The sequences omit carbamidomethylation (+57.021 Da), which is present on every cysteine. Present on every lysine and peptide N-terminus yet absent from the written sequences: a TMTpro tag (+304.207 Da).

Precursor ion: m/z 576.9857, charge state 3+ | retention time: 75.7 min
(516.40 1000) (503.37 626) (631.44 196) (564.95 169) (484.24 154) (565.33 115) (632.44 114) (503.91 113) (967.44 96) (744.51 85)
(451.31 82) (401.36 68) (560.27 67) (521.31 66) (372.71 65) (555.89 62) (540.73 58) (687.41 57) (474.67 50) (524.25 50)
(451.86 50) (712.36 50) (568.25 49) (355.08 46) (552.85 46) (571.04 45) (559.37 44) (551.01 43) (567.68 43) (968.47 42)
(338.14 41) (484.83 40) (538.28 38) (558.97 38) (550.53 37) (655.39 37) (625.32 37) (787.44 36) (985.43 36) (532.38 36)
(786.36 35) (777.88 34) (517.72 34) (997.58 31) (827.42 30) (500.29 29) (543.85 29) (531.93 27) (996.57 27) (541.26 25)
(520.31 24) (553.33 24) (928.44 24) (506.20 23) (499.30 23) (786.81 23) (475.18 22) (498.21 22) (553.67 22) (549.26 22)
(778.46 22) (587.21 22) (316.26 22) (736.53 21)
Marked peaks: y2 = 338.14, y3 = 451.31, y4 = 538.28, y5 = 625.32, y6 = 712.36, y7 = 827.42, y8 = 928.44, y9 = 985.43, b4 = 631.44, b5 = 744.51, y4-H2O = 520.31, y4-NH3 = 521.31, y9-H2O = 967.44, y9-H2O++ = 484.24, a3 = 532.38
Top hit: LAAALGTDSSSLYR, firm, 99%
Modified residues: only the fixed ones
Theoretical neutral mass: 1727.9379 Da
Precursor error: -1.5 ppm
Share of listed intensity explained: 21%
Cleavages seen: 9 of 13
Source protein: Transcriptional regulator (KY5_1027c, A0A291Q3I2)
Residues: 33-46
Species: Streptomyces formicae
Precursor neutral mass: 1727.935 Da
Order taken from the database: L1-A4, Y13-R14

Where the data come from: The sample was sourced from Streptomyces formicae. Conditions of this sample: material: whole-cell biomass; medium: SFM agar; time: 5 days growth. enzyme=trypsin. Recorded with CID fragmentation (instrument: Orbitrap Eclipse). The fragment scans are low resolution (about ±0.5 m/z).